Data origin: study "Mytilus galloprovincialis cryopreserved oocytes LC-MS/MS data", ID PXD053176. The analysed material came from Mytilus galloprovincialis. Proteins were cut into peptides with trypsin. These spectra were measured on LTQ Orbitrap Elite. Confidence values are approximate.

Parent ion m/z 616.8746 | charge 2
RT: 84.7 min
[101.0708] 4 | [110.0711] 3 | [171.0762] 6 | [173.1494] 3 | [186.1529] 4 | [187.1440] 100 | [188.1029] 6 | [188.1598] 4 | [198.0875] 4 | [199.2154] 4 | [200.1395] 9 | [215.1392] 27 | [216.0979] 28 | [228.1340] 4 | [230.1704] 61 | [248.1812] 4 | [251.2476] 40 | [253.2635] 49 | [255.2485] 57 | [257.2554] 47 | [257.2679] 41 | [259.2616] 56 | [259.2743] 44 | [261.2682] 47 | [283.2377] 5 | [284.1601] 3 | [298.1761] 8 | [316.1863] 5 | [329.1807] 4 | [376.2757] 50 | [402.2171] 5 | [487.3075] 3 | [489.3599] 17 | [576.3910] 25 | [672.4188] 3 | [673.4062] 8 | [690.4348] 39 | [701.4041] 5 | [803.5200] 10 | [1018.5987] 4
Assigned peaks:
| m/z | ion |
|---|---|
| 376.2757 | y1 +K[TMT6plex] |
| 489.3599 | y2 +I |
| 576.3910 | y3 +S |
| 690.4348 | y4 +N |
| 803.5200 | y5 +I |
| 215.1392 | b2 +TI |
| 316.1863 | b3 +T |
| 672.4188 | y4-H2O |
| 673.4062 | y4-NH3 |
| 298.1761 | b3-H2O |
| 187.1440 | a2 |
| 329.1807 | int(ITN) |
| 230.1704 | tag ion |
Call: TITNINSIK[TMT6plex]
ID confidence: firm, 99%
Formula: C51[13C]4H98N13[15N]O17
Error: +0.6 ppm
Explained intensity: 42%
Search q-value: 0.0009